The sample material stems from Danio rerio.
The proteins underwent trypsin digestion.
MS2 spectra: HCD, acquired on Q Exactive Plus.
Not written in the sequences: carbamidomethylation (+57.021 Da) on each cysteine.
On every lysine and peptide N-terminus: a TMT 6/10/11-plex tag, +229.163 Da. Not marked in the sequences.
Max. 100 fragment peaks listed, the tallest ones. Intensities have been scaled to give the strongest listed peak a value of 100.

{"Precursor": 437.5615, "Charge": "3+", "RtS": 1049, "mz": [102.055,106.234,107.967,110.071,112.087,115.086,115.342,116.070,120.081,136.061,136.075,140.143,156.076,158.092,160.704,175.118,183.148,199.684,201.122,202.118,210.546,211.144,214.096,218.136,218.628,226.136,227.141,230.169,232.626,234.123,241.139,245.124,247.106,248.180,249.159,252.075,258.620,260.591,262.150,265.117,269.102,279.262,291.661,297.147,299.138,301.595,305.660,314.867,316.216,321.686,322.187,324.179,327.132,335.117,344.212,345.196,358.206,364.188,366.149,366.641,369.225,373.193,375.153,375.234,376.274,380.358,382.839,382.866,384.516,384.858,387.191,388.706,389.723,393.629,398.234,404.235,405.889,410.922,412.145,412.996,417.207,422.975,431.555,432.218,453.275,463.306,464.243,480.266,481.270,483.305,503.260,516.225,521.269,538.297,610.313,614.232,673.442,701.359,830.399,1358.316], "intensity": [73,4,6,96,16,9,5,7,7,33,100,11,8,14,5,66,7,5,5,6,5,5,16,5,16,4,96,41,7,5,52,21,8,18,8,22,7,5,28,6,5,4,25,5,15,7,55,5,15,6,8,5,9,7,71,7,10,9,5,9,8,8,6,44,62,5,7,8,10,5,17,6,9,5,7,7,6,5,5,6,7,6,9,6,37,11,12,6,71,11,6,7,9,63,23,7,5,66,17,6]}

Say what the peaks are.
y1+ +R	175.118
y2+ +S	262.150
y3+ +L	375.234
y4+ +Y	538.297
y5+ +Y	701.359
y6+ +E	830.399
b1+ +N	344.212
b2+ +H	481.270
b2++	241.139
b3+ +E	610.313
b3++	305.660
b4++ +Y	387.191
y1-NH3+	158.092
y2-NH3+	245.124
y3-NH3+	358.206
y4-NH3+	521.269
b2-NH3+	464.243
b2-NH3++	232.626
b3-NH3++	297.147
a1+	316.216
a2+	453.275
p-H2O+++	431.555
internal LS	201.122
internal YY-CO	299.138
internal YY	327.132
internal YLS	364.188
immonium E	102.055
immonium H	110.071
immonium R-NH3	112.087
immonium Y	136.075
tag ion	230.169

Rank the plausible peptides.
NHEYYLSR (99%)

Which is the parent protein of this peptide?
3'(2'),5'-bisphosphate nucleotidase 1 isoform X1 (bpnt1, A0ACD6B7E4), residues 312 to 319.

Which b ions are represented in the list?
b1, b2, b3 and b4.